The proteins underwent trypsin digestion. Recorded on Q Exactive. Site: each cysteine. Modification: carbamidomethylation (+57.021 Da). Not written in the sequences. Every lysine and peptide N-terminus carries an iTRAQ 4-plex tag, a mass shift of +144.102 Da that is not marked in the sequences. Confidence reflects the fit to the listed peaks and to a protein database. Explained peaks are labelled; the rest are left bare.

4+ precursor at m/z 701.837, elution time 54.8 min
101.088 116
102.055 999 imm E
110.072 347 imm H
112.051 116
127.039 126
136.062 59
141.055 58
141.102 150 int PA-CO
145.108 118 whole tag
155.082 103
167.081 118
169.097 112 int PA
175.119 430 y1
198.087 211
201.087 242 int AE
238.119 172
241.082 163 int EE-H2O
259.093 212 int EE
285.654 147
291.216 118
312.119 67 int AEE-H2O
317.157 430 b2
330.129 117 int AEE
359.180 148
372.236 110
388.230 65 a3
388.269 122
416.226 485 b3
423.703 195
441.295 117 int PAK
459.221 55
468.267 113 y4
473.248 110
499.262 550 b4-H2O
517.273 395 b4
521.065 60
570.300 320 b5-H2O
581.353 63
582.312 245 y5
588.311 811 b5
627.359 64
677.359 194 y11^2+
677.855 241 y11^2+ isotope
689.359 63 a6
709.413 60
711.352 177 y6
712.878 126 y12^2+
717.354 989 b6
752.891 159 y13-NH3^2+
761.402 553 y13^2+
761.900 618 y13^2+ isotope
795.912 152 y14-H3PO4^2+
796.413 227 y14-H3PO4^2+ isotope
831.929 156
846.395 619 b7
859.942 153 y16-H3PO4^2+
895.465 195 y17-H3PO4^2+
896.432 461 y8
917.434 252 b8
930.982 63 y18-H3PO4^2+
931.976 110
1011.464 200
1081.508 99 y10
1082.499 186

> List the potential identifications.
1. GDVTAEEAAGAS[Phospho]PAKANGQENGHVR (almost certain, 99%)

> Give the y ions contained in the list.
y1, y4, y5, y6, y8, y10, y11, y12 and y13.